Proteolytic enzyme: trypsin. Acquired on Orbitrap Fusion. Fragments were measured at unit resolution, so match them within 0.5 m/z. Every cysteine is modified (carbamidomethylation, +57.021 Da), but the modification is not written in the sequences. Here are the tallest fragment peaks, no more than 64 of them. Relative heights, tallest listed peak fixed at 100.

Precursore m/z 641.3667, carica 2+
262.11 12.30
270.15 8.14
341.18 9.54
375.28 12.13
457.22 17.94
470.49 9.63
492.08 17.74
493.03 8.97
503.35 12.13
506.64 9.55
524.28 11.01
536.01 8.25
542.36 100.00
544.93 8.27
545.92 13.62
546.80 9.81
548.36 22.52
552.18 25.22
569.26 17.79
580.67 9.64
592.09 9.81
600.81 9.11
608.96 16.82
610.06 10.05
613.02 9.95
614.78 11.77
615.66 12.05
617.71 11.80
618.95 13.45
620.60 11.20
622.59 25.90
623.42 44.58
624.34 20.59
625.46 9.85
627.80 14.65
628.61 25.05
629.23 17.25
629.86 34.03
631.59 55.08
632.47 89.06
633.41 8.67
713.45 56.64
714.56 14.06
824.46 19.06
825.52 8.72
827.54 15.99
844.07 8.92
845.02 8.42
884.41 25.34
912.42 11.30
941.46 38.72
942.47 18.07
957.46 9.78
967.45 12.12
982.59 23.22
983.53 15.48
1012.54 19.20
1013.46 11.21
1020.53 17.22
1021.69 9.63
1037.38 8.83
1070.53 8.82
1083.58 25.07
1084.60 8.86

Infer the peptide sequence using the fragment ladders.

Taking the precursor at m/z 641.3667 with its charge of 2+, we get a neutral mass of 1280.719 Da.

Starting from water plus a proton (19.018), the y series reads from the C-terminus:
y2 262.11: +243.09 = a gap that could be D + K/Q, or E + N, or G + W, or R + S
y3 375.28: +113.17 = L/I
y4 503.35: +128.07 = K/Q
y6 713.45: +210.10 = a gap that could be L/I + P
y7 827.54: +114.09 = N
y8 884.41: +56.87 = G
y9 941.46: +57.05 = G
y10 1012.54: +71.08 = A
y11 1083.58: +71.04 = A
From: last y ion; to: whole peptide (MH+); difference: 198.15 = a gap that could be P + T, or V + V

b ladder, read from the N-terminal end, beginning with a proton (1.007):
b(n) 270.15: +269.14 = a gap that could be L/I + R
b(n) 341.18: +71.03 = A
b(n) 569.26: +228.08 = a gap that could be D + L/I, or E + V, or M + P, or N + N
b(n) 1020.53: +451.27 = an unassigned stretch
Delta (MH+ - H2O - last b): 243.19 = a gap that could be D + K/Q, or E + N, or G + W, or R + S

Reading, N- to C-terminus: (198.15 Da)AAGGN(210.10 Da)(K/Q)L(243.09 Da) (unresolved stretches are given as masses). Leu and Ile weigh the same, so both are written L.

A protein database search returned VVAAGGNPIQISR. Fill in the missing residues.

VV weighs 198.137, for the gap of 198.15.
PI weighs 210.137, for the gap of 210.10.
SR weighs 243.133, for the gap of 243.09.
Whole peptide: calculated 1280.720 Da, measured 1280.719.

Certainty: 0.99
Peak annotations: y2 = 262.11, y3 = 375.28, y4 = 503.35, y6 = 713.45, y7 = 827.54, y8 = 884.41, y9 = 941.46, y10 = 1012.54, y11 = 1083.58, y11++ = 542.36, b3 = 270.15, b4 = 341.18, b7 = 569.26, b11 = 1020.53, p-H2O++ = 632.47, y6 isotope = 714.56, y9 isotope = 942.47, y10 isotope = 1013.46, b11 isotope = 1021.69, y11 isotope = 1084.60